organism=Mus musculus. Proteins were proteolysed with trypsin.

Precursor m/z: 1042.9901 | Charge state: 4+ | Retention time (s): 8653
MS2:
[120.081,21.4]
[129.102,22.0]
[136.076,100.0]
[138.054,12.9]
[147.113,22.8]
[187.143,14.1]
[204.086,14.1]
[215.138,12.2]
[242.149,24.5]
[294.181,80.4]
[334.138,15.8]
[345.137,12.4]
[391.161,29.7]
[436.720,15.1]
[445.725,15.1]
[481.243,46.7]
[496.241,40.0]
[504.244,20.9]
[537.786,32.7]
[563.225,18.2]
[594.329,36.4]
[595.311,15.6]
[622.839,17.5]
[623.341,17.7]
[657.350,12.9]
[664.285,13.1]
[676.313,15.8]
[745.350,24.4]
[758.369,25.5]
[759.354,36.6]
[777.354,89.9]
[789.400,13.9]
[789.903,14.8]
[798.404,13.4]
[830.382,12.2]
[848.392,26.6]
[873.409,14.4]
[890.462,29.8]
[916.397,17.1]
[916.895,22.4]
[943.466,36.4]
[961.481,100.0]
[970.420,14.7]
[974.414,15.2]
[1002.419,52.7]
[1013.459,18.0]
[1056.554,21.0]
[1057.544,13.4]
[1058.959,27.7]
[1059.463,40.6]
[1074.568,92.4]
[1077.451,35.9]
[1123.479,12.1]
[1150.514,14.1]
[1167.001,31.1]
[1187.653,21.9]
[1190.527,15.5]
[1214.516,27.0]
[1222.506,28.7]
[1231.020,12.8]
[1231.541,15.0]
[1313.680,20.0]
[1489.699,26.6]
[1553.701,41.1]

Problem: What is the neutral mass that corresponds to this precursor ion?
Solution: Evaluating 4 × (m/z − 1.00728) gives 4167.931 Da.

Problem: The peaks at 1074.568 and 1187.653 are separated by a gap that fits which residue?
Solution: The match is leucine or isoleucine (L/I): gap 113.085, residue mass 113.084.

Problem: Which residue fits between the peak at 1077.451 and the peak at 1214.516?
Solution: The distance between the peaks is 137.065, which fits the residue mass of histidine (H), 137.059.

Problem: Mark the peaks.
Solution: y1 +K at 147.113, y2 +F at 294.181, y4 +SD at 496.241, y5 +V at 595.311, y6 +Y at 758.369, y7 +D at 873.409, y9 +GM(ox) at 1077.451, y10 +H at 1214.516, y13 +PEL at 1553.701, y15^2 +YD at 916.397, y17^2 +GD at 1002.419, y18^2 +L at 1058.959, y19^2 +E at 1123.479, y20^2 +S at 1167.001, y21^2 +Q at 1231.020, b6 at 676.313, b7 +T at 777.354, b9 +LA at 961.481, b10 +L at 1074.568, b11 +L at 1187.653, y1-H2O at 129.102, y9-CH4SO at 1013.459, y10-CH4SO at 1150.514, y13-CH4SO at 1489.699, y17-CH4SO^2 at 970.420, y21-NH3^2 at 1222.506, b7-H2O at 759.354, b9-H2O at 943.466, b10-H2O at 1056.554, b13-H2O at 1313.680, internal TL-CO at 187.143, internal TL at 215.138, internal IQ at 242.149, internal PC(cam)SFA at 563.225, F immonium at 120.081, Y immonium at 136.076, y15^2 13C at 916.895, y18^2 13C at 1059.463

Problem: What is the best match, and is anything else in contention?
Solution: LPC(cam)SFATLALLGSYTIQSELGDYDPELHGM(ox)DYVSDFK, 98%